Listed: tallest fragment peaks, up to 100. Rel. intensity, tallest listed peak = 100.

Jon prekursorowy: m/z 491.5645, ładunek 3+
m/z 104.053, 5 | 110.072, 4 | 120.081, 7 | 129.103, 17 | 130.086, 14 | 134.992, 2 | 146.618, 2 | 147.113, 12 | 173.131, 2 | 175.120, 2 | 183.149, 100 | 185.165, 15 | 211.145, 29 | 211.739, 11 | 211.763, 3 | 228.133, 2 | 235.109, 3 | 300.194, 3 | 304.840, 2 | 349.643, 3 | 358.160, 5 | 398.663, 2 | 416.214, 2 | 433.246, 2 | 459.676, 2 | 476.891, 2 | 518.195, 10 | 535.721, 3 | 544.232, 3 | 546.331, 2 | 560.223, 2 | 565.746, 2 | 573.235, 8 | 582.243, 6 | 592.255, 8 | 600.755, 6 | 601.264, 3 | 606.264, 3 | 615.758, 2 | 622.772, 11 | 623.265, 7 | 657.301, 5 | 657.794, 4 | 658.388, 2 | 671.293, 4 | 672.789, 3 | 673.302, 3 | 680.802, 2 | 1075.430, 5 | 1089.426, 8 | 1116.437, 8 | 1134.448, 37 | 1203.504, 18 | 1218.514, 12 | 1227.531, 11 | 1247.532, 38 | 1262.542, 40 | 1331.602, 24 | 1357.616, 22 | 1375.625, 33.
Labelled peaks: {"y1 +K": 147.113, "y4 +NTA": 433.246, "y5 +L": 546.331, "y10^2+": 582.243, "y11 +V": 1262.542, "y12 +L": 1375.625, "b2 +PL": 211.145, "y1-H2O": 129.103, "y1-NH3": 130.086, "y4-NH3": 416.214, "y10-H2O^2+": 573.235, "y11-H2O^2+": 622.772, "y11-NH3^2+": 623.265, "y12-H2O": 1357.616, "a2": 183.149, "internal LN": 228.133, "internal LVS": 300.194, "imm(M)": 104.053}
Interpretation: PLVSMTEMLNTAK and a calcium ion in place of two protons (+37.947 Da), position not fixed by the fragments
Chance of being right: 0.90
Also possible: none
Source protein: Probable fructose-bisphosphate aldolase (fbaA, P13243); Location: 2-14

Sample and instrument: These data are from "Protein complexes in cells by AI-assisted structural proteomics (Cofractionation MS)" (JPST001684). The biological material was derived from Bacillus subtilis subsp. subtilis str. 168. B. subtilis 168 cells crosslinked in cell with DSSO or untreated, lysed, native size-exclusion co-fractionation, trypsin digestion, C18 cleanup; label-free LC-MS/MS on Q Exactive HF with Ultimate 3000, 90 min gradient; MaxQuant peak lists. Recorded for this sample: strain: 168. Proteins were subjected to digestion with trypsin.